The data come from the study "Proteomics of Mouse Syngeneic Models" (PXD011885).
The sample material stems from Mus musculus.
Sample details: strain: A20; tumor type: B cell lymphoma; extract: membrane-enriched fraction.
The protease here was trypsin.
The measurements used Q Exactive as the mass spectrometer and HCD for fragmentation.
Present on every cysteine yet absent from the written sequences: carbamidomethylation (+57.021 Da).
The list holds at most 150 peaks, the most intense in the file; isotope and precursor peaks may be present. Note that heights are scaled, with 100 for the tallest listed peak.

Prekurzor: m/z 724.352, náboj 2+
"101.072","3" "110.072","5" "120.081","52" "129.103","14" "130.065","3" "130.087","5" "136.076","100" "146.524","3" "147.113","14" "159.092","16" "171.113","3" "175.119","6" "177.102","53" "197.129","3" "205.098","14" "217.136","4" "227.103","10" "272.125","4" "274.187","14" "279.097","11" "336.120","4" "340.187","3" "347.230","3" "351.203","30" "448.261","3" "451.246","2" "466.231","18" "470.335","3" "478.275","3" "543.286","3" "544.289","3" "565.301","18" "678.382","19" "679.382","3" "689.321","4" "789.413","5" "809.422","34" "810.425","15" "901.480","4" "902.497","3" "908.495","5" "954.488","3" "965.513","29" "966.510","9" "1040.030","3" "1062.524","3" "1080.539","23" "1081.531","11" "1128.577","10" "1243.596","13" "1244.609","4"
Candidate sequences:
1. GFYDGVMLVDGFK - confident
Intensity explained: 79%
Cleavages seen: 10 of 12
Protein's organism: Mus musculus
Precursor neutral mass: 1446.689 Da
Peak annotations:
120.081	F immonium
129.103	y1-H2O
130.087	y1-NH3
136.076	Y immonium
147.113	y1
177.102	a2
205.098	b2
272.125	internal-DGV
279.097	internal-YD
336.120	internal-YDG
351.203	y3
466.231	y4
565.301	y5
678.382	y6
679.382	y6+i
809.422	y7
810.425	y7+i
908.495	y8
965.513	y9
966.510	y9+i
1062.524	y10-H2O
1080.539	y10
1243.596	y11
1244.609	y11+i